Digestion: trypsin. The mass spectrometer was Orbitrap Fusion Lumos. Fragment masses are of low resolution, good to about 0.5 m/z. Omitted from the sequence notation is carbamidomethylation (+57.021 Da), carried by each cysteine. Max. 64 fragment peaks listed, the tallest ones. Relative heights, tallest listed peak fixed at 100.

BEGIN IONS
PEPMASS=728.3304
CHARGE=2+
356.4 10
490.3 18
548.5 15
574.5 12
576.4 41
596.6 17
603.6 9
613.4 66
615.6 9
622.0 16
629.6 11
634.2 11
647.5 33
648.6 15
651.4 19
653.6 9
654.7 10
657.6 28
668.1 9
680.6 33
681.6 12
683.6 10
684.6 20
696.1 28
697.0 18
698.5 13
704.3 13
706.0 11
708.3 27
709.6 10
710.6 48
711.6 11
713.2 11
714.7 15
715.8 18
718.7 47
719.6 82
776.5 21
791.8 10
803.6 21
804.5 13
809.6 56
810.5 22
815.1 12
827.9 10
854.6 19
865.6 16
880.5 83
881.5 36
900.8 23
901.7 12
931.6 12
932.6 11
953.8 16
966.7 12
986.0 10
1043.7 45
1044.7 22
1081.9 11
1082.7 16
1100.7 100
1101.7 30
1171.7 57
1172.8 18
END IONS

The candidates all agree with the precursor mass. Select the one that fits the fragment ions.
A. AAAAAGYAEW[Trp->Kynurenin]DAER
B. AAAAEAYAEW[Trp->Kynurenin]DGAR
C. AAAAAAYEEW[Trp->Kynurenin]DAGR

AAAAAGYAEW[Trp->Kynurenin]DAER, choice A. Ion matches (b and y): 15 for A, 5 for B and 6 for C.

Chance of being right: 90%
Fragment assignments: b5 at 356.4; y4 at 490.3; b7 at 576.4; y11++ at 622.0; b8 at 647.5; b8 M+1 at 648.6; y12++ at 657.6; y5 at 680.6; y5 M+1 at 681.6; precursor-H2O++ at 719.6; b9 at 776.5; y6 at 809.6; y6 M+1 at 810.5; y7 at 880.5; y7 M+1 at 881.5; b10 at 966.7; y8 at 1043.7; y8 M+1 at 1044.7; y9 at 1100.7; y9 M+1 at 1101.7; y10 at 1171.7; y10 M+1 at 1172.8